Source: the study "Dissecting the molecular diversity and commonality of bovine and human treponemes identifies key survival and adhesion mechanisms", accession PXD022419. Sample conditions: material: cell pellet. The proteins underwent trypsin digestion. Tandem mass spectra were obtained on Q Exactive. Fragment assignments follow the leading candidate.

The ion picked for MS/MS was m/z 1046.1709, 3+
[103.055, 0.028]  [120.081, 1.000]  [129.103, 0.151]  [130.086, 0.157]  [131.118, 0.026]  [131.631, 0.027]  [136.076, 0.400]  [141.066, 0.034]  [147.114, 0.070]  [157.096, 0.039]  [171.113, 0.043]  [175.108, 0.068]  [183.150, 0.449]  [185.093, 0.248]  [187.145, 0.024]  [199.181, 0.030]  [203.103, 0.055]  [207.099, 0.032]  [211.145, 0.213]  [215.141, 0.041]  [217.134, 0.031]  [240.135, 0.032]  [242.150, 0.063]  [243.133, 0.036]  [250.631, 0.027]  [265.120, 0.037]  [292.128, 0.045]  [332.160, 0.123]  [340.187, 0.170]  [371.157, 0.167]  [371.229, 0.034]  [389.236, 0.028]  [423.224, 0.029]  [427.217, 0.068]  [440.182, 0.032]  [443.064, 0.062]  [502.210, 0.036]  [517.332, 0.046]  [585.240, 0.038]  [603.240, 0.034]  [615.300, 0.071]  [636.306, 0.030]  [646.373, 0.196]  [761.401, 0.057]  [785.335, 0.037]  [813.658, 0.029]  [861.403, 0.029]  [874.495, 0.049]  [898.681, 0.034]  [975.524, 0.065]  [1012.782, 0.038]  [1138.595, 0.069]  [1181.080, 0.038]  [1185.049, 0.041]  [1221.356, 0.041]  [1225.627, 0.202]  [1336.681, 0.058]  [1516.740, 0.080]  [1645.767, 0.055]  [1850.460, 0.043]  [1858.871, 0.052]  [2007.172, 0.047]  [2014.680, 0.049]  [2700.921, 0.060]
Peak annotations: Imm-F (120.081), y1-H2O (129.103), y1-NH3 (130.086), Imm-Y (136.076), y1 (147.114), a2 (175.108), internal-PI-CO (183.150), b2-H2O (185.093), b2 (203.103), internal-PI (211.145), internal-IE (243.133), internal-YT (265.120), internal-YQ (292.128), b3-H2O (332.160), internal-PIE (340.187), internal-PTGD (371.157), y3-H2O (371.229), y3 (389.236), internal-PIES (427.217), internal-DEKE (502.210), y4 (517.332), internal-PTGDMT (603.240), y5 (646.373), y6 (761.401), y7 (874.495), y8 (975.524), y9 (1138.595), y20^2 (1181.080), y10 (1225.627), y11-NH3 (1336.681), y12 (1516.740), y13 (1645.767)
Candidates:
1) TTFPIESPTGDMTLEYQSYTLDEKEIK | 99%
PTMs: none; Elemental formula: C139H214N30O50S; Monoisotopic mass: 3135.4846 Da; Precursor mass error: +2.0 ppm; Explained intensity: 78%; Cleavages seen: 13 of 26; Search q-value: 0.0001; Protein match: DNA-directed RNA polymerase subunit beta (rpoB, A0A0B7GX19); Residues the ladder does not order: F3-S7, P8-L14, Y16-Q17, E25-I26